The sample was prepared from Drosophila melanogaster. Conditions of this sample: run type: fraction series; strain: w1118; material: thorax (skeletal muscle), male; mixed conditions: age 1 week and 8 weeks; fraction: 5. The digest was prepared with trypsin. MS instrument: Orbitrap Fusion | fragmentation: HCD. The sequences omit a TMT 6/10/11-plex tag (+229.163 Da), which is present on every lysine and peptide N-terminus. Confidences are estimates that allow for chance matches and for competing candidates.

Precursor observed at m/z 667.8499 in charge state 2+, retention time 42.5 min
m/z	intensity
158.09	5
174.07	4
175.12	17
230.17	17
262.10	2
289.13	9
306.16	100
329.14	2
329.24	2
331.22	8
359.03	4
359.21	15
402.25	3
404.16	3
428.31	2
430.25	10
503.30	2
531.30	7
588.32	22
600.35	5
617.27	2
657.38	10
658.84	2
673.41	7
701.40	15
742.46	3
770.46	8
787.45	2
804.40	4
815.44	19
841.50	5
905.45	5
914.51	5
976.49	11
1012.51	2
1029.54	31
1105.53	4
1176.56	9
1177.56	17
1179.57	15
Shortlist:
- EATGINVDMR - confident
Calculated monoisotopic mass: 1333.6863 Da | Precursor error: -0.8 ppm | Explained intensity: 79% | Bonds covered: 9 of 9 | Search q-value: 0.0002
Peak assignments: 175.12 y1; 306.16 y2; 804.40 y7; 905.45 y8; 976.49 y9; 359.21 b1; 430.25 b2; 531.30 b3; 588.32 b4; 701.40 b5; 815.44 b6; 914.51 b7; 1029.54 b8; 158.09 y1-17; 289.13 y2-17; 404.16 y3-17; 617.27 y5-17; 1012.51 b8-17; 331.22 a1; 402.25 a2; 503.30 a3; 673.41 a5; 787.45 a6; 658.84 p-18^2; 329.14 int. NVD; 230.17 cleaved tag